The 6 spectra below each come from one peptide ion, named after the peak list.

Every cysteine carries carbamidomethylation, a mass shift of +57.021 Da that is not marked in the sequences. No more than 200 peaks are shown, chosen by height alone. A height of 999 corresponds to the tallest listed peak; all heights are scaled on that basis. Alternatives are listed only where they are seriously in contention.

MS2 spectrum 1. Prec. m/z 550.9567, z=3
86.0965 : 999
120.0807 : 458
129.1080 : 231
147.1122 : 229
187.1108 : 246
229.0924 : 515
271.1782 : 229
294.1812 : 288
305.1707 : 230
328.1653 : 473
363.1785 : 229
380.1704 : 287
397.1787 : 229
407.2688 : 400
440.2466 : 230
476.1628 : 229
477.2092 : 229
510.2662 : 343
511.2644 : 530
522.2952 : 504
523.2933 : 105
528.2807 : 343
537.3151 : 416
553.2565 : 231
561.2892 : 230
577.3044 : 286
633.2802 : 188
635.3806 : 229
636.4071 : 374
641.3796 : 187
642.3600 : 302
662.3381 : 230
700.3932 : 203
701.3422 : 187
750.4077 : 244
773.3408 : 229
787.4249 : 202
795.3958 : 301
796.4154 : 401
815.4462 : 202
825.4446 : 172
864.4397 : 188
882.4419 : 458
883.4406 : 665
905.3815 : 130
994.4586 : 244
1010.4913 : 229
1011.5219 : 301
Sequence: NNVSLLQSCIDLFK [very strong]
Calculated mass: 1649.8447 Da; Protein: Sorting nexin-5 (SNX5, Q9Y5X3); Protein positions: 389-402
What each peak is: 86.10 (imm(L/I)), 120.08 (imm(F)), 147.11 (y1+), 229.09 (b2+), 294.18 (y2+), 328.17 (b3+), 397.18 (b4-H2O+), 407.27 (y3+), 510.27 (b5-H2O+), 522.30 (y4+), 528.28 (b5+), 635.38 (y5+), 795.40 (y6+), 864.44 (y7-H2O+), 882.44 (y7+), 1010.49 (y8+)

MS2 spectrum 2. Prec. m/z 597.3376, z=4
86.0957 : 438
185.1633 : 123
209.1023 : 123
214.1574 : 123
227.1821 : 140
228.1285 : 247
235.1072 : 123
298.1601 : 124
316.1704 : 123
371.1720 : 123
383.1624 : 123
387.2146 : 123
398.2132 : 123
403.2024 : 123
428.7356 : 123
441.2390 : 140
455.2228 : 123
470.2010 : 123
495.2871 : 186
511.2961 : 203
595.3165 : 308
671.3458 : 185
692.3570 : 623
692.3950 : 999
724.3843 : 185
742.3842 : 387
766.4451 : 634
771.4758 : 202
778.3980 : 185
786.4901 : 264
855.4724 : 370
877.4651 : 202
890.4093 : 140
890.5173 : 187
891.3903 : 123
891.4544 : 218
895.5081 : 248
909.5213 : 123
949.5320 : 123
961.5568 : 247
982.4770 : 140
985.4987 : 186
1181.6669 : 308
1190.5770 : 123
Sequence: ELKDAGAGLLAAAMIAVVPGYISR [strong]
Calculated mass: 2385.3090 Da; Protein: Dolichyl-diphosphooligosaccharide--protein glycosyltransferase subunit STT3A (STT3A, P46977); Protein positions: 137-160
What each peak is: 86.10 (imm(L/I)), 298.16 (y5++), 316.17 (int AMI), 387.21 (y7-H2O++), 511.30 (b11-H2O++), 595.32 (y5+), 724.38 (b8-H2O+), 742.38 (b8+), 766.45 (y15++), 855.47 (b9+), 890.52 (y8+), 961.56 (y9+), 1181.67 (b13+)

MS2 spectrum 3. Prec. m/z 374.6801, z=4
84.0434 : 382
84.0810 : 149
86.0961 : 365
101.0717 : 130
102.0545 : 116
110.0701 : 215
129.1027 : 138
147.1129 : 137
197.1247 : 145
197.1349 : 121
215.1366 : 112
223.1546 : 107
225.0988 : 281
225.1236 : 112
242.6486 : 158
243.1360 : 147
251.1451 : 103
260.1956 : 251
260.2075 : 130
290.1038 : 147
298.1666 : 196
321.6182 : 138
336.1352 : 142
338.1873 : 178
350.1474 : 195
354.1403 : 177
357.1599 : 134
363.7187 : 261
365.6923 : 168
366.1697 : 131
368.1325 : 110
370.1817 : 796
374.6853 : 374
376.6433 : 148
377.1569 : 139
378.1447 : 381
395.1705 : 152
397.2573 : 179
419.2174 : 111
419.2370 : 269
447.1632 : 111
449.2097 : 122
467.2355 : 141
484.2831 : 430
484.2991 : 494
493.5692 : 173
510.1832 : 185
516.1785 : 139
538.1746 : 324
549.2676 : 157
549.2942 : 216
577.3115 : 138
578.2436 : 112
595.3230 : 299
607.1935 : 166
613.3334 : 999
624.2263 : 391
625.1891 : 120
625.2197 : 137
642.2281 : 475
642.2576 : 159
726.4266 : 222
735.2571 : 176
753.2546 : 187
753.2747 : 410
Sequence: QEHCSQLESHLK [very strong]
Calculated mass: 1494.6885 Da; Protein: Early endosome antigen 1 (EEA1, Q15075); Protein positions: 701-712
What each peak is: 84.04 (imm(E-H2O)), 84.08 (imm(K-NH3)), 86.10 (imm(L/I)), 101.07 (a1+), 102.05 (imm(E)), 110.07 (imm(H)), 129.10 (y1-H2O+), 147.11 (y1+), 225.10 (int SH), 225.12 (int LE-H2O), 242.65 (y4++), 243.14 (int LE), 260.20 (y2+), 298.17 (y5-H2O++), 321.62 (b5++), 354.14 (int ESH), 363.72 (y6++), 370.18 (precursor-H2O++++), 376.64 (b6-H2O++), 377.16 (b3-H2O+), 378.14 (b3-NH3+), 395.17 (b3+), 397.26 (y3+), 484.28 (y4+), 538.17 (b4-NH3+), 595.32 (y5-H2O+), 613.33 (y5+), 624.23 (b5-H2O+), 642.23 (b5+), 726.43 (y6+), 753.25 (b6-NH3+)

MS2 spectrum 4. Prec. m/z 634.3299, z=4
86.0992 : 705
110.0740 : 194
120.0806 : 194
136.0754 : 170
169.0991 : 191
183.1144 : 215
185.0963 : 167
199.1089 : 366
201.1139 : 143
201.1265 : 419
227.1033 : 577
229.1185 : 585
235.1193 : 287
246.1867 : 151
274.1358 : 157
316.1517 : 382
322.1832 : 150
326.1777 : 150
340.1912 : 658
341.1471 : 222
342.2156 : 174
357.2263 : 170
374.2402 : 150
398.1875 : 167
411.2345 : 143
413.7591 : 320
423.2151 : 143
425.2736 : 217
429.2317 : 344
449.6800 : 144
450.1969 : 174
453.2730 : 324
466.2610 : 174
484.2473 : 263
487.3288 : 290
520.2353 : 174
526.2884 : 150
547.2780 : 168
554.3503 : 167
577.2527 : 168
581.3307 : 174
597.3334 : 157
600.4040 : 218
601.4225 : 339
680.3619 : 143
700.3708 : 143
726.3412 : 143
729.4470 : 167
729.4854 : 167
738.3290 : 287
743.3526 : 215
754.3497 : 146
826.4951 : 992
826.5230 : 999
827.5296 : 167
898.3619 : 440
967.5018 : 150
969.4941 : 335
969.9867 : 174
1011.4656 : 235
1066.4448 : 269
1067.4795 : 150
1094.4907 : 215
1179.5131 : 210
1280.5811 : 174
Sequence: IDISPAPENPHYCLTPELLQVK [strong]
Calculated mass: 2533.2887 Da; Protein: Dedicator of cytokinesis protein 7 (DOCK7, Q96N67); Protein positions: 511-532
What each peak is: 86.10 (imm(L/I)), 110.07 (imm(H)), 136.08 (imm(Y)), 201.13 (a2+), 229.12 (b2+), 316.15 (int DIS), 341.15 (int PEN), 374.24 (y3+), 413.76 (y7++), 429.23 (b4+), 453.27 (int PELL), 487.33 (y4+), 526.29 (b5+), 581.33 (int PELLQ), 597.33 (b6+), 600.40 (y5+), 729.45 (y6+), 826.50 (y7+), 969.49 (y16++)

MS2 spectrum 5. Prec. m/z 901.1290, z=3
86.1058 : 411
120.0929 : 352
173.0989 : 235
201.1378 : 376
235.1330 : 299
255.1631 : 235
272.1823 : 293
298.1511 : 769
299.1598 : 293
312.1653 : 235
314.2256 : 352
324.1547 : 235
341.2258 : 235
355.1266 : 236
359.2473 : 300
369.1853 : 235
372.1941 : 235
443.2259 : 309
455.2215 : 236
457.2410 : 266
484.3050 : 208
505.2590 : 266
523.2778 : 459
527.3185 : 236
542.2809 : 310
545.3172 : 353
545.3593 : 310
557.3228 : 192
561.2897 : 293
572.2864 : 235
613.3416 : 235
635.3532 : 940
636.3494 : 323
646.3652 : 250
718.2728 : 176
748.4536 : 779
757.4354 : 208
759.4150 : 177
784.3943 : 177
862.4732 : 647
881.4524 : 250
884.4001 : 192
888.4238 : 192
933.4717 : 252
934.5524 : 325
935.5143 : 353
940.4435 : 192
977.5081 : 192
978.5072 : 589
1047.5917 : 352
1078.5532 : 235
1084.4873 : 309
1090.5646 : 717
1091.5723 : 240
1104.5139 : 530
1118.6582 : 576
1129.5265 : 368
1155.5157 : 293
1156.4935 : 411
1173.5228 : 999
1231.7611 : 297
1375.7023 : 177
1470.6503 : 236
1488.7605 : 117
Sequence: GYTIHWDQTAPAELAIWLINFNK [strong]
Calculated mass: 2700.3700 Da; Protein: Cell migration-inducing and hyaluronan-binding protein (CEMIP, Q8WUJ3); Protein positions: 1052-1074
What each peak is: 572.29 (b5+), 635.35 (y5+), 1047.59 (y8+), 1084.49 (b9-H2O+), 1090.56 (b19++), 1155.52 (b10-H2O+), 1156.49 (b10-NH3+), 1173.52 (b10+), 1470.65 (b13+)

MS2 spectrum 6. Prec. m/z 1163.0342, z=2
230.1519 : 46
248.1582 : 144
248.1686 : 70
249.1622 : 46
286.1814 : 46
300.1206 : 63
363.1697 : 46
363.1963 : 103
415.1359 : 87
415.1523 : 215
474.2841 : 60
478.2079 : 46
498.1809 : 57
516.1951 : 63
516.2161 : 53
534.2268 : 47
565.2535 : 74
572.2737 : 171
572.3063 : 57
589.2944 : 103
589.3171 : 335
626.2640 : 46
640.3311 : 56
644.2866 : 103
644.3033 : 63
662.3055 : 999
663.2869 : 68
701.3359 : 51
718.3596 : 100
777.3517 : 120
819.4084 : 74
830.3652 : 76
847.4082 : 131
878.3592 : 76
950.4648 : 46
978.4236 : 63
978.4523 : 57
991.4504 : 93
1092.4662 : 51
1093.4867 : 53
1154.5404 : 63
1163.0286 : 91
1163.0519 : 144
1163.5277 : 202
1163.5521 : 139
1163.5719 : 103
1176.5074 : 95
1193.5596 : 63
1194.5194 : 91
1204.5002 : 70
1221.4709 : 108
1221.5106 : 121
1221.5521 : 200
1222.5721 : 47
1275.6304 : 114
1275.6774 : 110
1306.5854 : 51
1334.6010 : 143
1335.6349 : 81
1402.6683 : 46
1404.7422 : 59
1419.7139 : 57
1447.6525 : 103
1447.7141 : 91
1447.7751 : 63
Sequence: RGLFDEEMNEILTDPSDDTK [very strong]
Calculated mass: 2324.0478 Da; Protein: Plectin (PLEC, Q15149); Protein positions: 4206-4225
What each peak is: 230.15 (y2-H2O+), 248.16 (y2+), 249.16 (y2+ isotope), 300.12 (int DPS), 474.28 (b4+), 478.21 (y4+), 516.20 (int PSDDT), 565.25 (y5+), 572.27 (b5-NH3+), 589.32 (b5+), 644.29 (y6-H2O+), 662.31 (y6+), 701.34 (b6-NH3+), 718.36 (b6+), 830.37 (b7-NH3+), 847.41 (b7+), 878.36 (y8+), 978.42 (b8+), 991.45 (y9+), 1092.47 (b9+), 1154.54 (precursor-NH3++), 1163.03 (precursor++), 1163.53 (precursor++ isotope), 1204.50 (b10-NH3+), 1221.51 (b10+), 1334.60 (b11+), 1447.71 (b12+)

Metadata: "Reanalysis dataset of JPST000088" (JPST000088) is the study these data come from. The sample was prepared from Homo sapiens. Human dermal fibroblast proteome digested, analysed without prefractionation on a two-meter-long monolithic silica C18 capillary column coupled to a TripleTOF 5600; searched with ProteinPilot, X!Tandem and Comet at 1% FDR. Cleavage enzyme: trypsin. Run on TripleTOF 5600.